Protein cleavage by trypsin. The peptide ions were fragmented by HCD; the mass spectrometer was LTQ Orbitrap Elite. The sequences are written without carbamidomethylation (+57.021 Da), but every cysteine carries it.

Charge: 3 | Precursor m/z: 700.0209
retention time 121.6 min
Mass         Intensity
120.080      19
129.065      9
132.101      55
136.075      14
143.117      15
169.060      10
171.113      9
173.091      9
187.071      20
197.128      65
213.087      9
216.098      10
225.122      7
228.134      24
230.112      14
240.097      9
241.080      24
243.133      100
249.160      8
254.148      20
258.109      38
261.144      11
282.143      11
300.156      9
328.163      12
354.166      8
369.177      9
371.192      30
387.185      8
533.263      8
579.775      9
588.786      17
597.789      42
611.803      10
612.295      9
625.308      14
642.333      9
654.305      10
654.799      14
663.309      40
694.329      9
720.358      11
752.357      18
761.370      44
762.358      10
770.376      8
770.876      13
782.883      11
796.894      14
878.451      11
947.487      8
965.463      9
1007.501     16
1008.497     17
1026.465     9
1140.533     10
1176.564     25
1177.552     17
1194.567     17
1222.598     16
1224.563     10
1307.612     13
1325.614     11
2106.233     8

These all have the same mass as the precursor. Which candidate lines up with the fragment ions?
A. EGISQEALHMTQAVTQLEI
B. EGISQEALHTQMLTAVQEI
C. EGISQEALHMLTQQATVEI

EGISQEALHTQMLTAVQEI, listed as B. b and y ions matched in the spectrum: 8 for A, 11 for B and 6 for C.

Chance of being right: 0.99
Fragment annotation: y1 132.101, y2 261.144, b2 187.071, b3 300.156, b4 387.185, b9 965.463, b11 1194.567, b11^2 597.789, b12 1325.614, b12^2 663.309, b14^2 770.376, y2-H2O 243.133, y3-H2O 371.192, y17-H2O^2 947.487, b2-H2O 169.060, b3-H2O 282.143, b4-H2O 369.177, b11-H2O 1176.564, b11-NH3 1177.552, b11-H2O^2 588.786, b12-H2O 1307.612, b12-H2O^2 654.305, b12-NH3^2 654.799, b14-H2O^2 761.370, b15-H2O^2 796.894, int. GI-CO 143.117, int. GI 171.113, int. TA 173.091, int. SQ 216.098, int. VQ 228.134, int. TQ 230.112, int. QE-H2O 240.097, int. QE 258.109, b14^2 13C 770.876